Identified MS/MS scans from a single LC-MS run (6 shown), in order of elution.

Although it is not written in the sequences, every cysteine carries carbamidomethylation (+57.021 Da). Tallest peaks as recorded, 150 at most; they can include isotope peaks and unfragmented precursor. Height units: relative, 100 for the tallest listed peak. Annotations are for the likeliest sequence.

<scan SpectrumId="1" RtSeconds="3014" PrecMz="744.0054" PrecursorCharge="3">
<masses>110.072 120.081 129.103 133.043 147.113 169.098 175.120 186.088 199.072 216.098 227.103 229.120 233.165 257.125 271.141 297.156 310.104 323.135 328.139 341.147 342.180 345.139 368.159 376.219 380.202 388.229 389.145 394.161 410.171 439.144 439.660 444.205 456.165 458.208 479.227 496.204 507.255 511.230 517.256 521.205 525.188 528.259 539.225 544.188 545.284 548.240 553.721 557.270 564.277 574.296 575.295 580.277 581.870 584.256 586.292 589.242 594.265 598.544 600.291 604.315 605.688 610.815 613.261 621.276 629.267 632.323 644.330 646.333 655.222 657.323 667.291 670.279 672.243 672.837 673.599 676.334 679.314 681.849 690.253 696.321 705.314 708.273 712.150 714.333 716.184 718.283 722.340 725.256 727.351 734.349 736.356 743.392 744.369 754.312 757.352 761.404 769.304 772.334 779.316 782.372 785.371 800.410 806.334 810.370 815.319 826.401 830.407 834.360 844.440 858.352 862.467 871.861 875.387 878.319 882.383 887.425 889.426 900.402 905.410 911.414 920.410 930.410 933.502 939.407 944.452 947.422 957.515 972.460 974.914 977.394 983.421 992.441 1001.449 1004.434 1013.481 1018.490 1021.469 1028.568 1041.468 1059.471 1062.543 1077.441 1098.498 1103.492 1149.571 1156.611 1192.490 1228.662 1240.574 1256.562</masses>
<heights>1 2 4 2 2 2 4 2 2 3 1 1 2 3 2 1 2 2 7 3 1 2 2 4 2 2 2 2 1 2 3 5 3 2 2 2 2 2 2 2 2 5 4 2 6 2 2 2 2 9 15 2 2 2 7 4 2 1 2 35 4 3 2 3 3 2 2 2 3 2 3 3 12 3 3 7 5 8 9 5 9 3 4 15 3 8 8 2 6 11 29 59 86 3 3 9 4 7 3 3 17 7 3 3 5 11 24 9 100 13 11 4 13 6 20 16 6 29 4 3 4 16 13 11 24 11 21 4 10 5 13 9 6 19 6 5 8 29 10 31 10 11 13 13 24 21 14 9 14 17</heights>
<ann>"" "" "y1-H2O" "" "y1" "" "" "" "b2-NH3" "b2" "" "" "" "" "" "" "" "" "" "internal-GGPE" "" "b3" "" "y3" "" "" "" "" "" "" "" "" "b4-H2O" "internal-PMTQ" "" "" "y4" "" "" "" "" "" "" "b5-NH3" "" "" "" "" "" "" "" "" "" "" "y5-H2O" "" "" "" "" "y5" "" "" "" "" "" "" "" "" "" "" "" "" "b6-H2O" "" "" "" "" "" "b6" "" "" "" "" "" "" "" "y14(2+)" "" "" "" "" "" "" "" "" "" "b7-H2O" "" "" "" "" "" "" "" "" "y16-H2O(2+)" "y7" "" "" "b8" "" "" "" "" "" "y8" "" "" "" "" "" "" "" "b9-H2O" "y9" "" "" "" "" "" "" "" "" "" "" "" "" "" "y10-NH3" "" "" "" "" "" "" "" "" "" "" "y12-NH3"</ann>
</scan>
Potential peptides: {"QSEESEPAVSQNGGPEPMTQK": "90%"}
Modified residues: none
Backbone bonds with an ion: 12 of 20

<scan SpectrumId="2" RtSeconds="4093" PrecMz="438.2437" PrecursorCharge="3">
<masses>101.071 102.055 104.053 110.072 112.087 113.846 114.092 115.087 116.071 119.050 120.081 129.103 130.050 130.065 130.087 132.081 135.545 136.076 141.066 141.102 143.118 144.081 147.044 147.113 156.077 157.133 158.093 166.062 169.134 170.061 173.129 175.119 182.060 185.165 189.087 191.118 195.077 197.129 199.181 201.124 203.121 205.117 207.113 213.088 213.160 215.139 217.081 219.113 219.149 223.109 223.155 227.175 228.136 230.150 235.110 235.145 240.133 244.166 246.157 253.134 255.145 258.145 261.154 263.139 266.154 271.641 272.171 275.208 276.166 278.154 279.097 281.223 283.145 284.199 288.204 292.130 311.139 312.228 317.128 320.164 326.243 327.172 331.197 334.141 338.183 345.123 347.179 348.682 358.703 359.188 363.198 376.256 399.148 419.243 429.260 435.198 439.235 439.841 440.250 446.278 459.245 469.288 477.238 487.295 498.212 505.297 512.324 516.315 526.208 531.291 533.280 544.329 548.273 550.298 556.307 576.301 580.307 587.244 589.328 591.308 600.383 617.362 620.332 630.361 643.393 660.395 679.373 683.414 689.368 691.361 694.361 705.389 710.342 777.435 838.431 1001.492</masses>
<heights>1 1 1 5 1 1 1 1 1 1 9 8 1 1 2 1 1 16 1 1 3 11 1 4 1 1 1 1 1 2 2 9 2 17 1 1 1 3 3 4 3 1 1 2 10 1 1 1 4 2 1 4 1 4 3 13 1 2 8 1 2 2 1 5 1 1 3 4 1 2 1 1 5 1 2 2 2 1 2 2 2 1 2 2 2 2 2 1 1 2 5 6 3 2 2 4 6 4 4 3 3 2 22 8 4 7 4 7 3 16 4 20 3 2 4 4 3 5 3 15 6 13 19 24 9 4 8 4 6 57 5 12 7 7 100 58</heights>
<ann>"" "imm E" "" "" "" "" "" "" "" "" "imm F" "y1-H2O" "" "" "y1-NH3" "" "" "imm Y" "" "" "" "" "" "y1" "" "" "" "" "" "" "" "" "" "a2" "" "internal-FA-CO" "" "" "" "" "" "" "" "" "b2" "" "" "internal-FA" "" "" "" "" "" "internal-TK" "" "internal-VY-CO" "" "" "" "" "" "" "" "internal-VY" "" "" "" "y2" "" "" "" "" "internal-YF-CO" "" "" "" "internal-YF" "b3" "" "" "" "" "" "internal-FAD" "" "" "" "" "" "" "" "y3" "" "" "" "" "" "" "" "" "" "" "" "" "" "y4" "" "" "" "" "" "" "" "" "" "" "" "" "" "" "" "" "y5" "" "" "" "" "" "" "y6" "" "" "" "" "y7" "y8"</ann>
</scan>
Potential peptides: {"VIVYFADETKK": "99%"}
Modified residues: none
Backbone bonds with an ion: 9 of 10

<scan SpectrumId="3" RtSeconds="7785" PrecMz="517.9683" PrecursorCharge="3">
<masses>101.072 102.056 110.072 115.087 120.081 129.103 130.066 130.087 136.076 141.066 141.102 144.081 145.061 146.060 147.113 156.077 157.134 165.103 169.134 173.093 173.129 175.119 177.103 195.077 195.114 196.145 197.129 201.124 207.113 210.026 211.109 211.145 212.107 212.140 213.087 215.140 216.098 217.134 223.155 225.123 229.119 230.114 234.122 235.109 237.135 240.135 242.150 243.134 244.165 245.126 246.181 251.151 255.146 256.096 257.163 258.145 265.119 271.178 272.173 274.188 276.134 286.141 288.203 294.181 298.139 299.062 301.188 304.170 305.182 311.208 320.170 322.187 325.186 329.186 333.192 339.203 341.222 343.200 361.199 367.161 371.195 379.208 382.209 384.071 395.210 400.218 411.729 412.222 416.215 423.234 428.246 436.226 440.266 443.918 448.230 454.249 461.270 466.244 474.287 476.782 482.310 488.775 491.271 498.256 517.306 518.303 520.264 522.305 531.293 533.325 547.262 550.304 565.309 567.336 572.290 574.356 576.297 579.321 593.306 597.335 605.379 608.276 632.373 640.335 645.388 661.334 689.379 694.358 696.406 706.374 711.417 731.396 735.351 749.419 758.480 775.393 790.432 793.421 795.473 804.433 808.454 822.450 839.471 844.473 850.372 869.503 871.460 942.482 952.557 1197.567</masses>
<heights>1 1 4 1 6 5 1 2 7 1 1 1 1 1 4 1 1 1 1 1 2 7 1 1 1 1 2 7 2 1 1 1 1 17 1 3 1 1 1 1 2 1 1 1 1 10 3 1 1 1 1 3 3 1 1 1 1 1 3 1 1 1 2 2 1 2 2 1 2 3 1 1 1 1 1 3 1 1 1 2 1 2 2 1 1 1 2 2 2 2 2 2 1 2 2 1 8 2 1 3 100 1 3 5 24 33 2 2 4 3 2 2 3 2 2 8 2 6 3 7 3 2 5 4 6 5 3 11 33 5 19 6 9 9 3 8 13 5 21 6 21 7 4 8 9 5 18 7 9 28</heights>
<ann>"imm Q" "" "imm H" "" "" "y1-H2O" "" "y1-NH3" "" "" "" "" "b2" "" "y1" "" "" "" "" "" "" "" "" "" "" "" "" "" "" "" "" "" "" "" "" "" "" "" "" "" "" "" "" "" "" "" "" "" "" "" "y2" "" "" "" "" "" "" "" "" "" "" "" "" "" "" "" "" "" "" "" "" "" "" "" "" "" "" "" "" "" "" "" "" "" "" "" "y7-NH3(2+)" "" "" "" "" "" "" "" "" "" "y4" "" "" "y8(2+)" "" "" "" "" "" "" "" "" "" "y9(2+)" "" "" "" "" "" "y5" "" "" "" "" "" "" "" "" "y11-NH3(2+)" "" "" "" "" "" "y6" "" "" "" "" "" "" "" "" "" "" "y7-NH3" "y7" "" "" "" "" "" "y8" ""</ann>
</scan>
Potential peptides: {"SGTQLLLQHLSQVK": "99%"}
Modified residues: none
Backbone bonds with an ion: 9 of 13

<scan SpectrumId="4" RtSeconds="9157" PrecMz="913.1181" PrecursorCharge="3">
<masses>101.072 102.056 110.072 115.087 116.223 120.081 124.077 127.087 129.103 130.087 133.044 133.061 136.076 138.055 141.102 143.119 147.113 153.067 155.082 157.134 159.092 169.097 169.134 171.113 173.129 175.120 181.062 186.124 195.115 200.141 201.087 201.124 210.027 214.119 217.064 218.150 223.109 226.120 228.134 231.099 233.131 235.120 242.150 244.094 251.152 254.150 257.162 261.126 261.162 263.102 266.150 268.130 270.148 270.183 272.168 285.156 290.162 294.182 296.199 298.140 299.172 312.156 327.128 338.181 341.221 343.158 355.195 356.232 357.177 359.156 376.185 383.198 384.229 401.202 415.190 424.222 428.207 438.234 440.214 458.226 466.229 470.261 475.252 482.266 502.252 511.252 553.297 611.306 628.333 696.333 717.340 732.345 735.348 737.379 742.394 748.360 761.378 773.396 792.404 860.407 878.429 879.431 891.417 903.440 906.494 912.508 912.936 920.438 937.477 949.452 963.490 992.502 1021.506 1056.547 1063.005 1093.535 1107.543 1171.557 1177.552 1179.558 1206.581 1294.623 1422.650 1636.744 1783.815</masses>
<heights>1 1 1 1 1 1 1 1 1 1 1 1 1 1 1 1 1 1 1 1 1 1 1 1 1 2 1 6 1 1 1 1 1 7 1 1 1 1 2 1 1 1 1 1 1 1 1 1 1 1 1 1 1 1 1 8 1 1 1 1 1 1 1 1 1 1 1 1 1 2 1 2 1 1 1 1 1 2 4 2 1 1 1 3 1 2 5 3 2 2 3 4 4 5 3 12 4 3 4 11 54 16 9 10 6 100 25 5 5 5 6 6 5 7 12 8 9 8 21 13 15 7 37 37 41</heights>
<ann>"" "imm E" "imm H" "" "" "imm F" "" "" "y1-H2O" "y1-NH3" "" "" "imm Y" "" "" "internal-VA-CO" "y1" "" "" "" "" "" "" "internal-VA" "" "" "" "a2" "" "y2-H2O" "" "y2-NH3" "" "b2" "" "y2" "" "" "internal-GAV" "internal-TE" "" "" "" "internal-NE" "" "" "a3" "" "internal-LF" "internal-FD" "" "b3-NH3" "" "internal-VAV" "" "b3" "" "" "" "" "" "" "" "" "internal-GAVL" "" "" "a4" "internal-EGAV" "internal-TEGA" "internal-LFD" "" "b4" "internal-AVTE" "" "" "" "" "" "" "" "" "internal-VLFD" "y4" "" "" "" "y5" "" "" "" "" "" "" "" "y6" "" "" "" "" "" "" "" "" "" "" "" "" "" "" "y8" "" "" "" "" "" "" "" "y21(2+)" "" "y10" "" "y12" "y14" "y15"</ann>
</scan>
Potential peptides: {"NVAVTEGAVLFDVTDNESKHEYTAK": "99%"}
Modified residues: none
Backbone bonds with an ion: 13 of 24

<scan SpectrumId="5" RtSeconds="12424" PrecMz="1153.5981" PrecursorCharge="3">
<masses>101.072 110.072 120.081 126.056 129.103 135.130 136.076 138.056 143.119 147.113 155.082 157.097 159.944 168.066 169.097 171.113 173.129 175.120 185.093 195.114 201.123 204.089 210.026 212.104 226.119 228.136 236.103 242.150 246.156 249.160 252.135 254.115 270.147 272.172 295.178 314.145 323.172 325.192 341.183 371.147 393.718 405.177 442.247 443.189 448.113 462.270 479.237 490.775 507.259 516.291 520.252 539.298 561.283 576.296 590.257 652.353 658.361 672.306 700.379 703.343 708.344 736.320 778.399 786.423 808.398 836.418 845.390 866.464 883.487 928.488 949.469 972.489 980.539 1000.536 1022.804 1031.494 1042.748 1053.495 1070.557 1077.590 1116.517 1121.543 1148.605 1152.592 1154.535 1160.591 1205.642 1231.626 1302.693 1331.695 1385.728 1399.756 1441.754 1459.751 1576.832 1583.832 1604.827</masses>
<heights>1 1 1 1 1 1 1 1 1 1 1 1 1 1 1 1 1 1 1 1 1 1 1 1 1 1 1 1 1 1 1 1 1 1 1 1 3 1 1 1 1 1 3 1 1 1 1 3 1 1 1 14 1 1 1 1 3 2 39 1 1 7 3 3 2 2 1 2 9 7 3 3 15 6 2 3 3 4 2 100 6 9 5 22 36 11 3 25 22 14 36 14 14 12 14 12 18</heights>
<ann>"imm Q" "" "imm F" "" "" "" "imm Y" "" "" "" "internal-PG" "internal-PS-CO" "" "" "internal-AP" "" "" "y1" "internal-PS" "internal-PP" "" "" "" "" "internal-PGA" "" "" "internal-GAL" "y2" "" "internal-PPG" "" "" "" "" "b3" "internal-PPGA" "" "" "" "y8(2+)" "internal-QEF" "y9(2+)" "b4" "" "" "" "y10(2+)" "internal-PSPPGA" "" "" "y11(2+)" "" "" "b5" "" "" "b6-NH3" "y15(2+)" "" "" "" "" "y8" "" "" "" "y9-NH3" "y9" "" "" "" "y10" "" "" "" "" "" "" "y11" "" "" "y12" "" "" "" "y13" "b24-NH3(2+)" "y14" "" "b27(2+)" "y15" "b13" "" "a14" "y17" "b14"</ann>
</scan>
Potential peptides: {"NAQEFVPGRPFVVYPSSPSPPGAPPPPMAGALAR": "90%"}
Modified residues: none
Backbone bonds with an ion: 17 of 33

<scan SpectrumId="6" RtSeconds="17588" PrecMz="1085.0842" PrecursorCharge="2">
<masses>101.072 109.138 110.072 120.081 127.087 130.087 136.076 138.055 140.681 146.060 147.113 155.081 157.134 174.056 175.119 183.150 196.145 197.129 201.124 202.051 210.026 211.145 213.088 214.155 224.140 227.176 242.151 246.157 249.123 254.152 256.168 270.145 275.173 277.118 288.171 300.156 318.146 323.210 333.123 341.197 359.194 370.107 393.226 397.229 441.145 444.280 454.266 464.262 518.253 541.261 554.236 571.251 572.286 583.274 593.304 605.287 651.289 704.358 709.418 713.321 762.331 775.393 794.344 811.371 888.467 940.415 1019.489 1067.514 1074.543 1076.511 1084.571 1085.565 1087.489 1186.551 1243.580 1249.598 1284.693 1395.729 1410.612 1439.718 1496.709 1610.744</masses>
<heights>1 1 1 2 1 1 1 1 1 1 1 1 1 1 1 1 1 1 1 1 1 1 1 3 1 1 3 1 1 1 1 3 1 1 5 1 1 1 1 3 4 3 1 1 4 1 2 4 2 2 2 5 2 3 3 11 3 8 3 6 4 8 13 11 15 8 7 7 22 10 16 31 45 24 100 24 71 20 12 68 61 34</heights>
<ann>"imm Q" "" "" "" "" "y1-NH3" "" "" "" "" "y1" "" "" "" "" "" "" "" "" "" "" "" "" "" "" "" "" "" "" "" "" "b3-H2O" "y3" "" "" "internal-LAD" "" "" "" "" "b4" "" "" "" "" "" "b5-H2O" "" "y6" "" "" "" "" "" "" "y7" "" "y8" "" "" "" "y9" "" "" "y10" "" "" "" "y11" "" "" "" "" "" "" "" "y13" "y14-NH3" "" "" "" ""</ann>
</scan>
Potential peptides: {"SSLALADVQPLWLAVSGGEAGK": "90%"}
Modified residues: none
Backbone bonds with an ion: 10 of 21

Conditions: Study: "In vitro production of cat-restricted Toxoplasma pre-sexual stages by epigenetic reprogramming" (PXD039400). Species in the dataset: Homo sapiens and Toxoplasma gondii RH. Digestion enzyme: trypsin. Instrument = Q Exactive HF.